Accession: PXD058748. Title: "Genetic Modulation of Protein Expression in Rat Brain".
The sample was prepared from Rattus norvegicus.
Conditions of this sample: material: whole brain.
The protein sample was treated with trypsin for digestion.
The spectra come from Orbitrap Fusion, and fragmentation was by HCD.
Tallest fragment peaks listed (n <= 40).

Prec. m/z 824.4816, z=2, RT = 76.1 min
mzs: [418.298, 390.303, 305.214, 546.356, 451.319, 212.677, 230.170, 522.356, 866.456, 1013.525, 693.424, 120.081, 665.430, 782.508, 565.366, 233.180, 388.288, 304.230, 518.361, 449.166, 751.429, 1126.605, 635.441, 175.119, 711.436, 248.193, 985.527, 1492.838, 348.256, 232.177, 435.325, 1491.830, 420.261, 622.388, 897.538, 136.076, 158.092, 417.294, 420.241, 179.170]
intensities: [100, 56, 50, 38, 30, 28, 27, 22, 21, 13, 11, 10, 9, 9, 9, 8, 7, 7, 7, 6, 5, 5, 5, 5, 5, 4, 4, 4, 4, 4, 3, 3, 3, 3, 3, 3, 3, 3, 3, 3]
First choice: [TMTpro]-IFGEDFIAK[TMTpro] (almost certain)
PTMs: a TMTpro tag on the N-terminus and a TMTpro tag on K9
Precursor mass error: -2.6 ppm
Intensity explained: 65%
Bond coverage: 8 of 8
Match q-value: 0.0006
Neutral mass: 1646.949 Da
Labelled peaks: 451.319 y1, 522.356 y2, 635.441 y3, 782.508 y4, 897.538 y5, 418.298 b1, 565.366 b2, 622.388 b3, 751.429 b4, 866.456 b5, 1013.525 b6, 1126.605 b7, 390.303 a1, 985.527 a6, 449.166 int. FGED, 120.081 F immonium, 305.214 intact tag